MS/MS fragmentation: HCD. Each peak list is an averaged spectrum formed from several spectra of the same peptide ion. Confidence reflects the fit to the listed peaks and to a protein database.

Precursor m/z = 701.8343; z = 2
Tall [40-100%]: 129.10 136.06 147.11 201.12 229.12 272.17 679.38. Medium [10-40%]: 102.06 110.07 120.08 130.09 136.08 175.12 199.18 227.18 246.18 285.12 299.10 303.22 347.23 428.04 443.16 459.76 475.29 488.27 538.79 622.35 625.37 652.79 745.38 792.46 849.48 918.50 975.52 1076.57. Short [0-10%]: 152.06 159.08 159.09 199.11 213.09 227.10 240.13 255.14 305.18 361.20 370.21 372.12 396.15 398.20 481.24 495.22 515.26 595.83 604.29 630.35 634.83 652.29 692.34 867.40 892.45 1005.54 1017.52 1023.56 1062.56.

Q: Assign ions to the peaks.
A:
y1: 147.11
y2: 246.18
y3: 347.23
y5: 475.29
y6: 622.35
y7: 679.38
y8: 792.46
y9: 849.48
b2: 229.12
y1-H2O: 129.10
y1-NH3: 130.09
y10-H3PO4: 918.50
y10-H3PO4(2+): 459.76
y11-H3PO4: 975.52
y11-H3PO4(2+): 488.27
y12-H3PO4: 1076.57
y12-H3PO4(2+): 538.79
a2: 201.12
int. TG: 159.08
E immonium: 102.06
F immonium: 120.08

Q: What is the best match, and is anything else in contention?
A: VETGS(+79.97)GIGFGATVK, probability 98%

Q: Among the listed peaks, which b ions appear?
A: b2.

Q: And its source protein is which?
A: ATP-dependent Clp protease ATP-binding subunit ClpX (clpX, P0A6H1), residues 262 to 275.

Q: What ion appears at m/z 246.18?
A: The peak at m/z 246.18 comes from y2, that is, the last 2 residues (VK), charge 1+.